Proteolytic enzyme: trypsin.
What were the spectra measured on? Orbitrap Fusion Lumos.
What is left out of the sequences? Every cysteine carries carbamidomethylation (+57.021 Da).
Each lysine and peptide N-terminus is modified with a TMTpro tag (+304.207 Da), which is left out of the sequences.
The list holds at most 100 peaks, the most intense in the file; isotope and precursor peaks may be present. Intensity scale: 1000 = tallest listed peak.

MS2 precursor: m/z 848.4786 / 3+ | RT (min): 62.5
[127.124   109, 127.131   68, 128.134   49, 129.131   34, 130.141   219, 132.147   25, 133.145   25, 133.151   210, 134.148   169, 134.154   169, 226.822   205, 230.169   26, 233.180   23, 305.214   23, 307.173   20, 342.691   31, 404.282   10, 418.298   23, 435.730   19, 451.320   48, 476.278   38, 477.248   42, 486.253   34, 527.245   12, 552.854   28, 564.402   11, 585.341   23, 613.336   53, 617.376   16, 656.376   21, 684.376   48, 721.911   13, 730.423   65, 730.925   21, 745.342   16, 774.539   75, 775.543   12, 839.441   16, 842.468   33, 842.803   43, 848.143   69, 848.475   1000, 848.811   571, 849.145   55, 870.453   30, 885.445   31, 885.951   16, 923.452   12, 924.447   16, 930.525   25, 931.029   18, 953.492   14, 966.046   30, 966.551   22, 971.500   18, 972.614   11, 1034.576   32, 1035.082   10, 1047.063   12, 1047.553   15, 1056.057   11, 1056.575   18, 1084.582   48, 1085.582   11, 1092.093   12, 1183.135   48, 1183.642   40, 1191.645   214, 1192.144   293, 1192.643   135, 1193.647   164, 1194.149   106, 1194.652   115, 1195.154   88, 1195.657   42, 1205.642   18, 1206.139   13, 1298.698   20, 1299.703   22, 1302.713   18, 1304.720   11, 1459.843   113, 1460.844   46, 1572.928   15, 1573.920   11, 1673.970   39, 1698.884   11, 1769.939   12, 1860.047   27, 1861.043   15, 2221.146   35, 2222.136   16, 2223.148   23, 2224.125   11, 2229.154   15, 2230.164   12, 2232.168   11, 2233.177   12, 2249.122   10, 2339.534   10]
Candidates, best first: {"GNHAWTLPEESSRPIIK": "99%"}
PTMs: only the fixed ones
Calculated mass: 2542.4153 Da
Precursor error: -0.5 ppm
Bond coverage: 11 of 16
Matched peaks: 127.124: reporter, 127.131: reporter, 128.134: reporter, 129.131: reporter, 130.141: reporter, 132.147: reporter, 133.145: reporter, 133.151: reporter, 134.148: reporter, 134.154: reporter, 305.214: tag ion, 307.173: b3^2, 342.691: b4^2, 435.730: b5^2, 451.320: y1, 476.278: b2, 477.248: b6-H2O^2, 486.253: b6^2, 552.854: y7^2, 564.402: y2, 585.341: a3, 613.336: b3, 617.376: y8^2, 656.376: a4, 684.376: b4, 721.911: y10-NH3^2, 730.423: y10^2, 730.925: y10^2 isotope, 774.539: y4, 775.543: y4 isotope, 842.468: parent-H2O^3, 842.803: parent-H2O^3 isotope, 848.475: parent^3, 848.811: parent^3 isotope, 849.145: parent^3 2nd isotope, 870.453: b5, 885.445: b13^2, 885.951: b13^2 isotope, 930.525: y13^2, 931.029: y13^2 isotope, 953.492: b6-H2O, 966.046: y14^2, 966.551: y14^2 isotope, 971.500: b6, 1034.576: y15^2, 1035.082: y15^2 isotope, 1047.063: b16^2, 1084.582: b7, 1085.582: b7 isotope, 1459.843: y10, 1460.844: y10 isotope, 1572.928: y11, 1573.920: y11 isotope, 1673.970: y12, 1860.047: y13, 1861.043: y13 isotope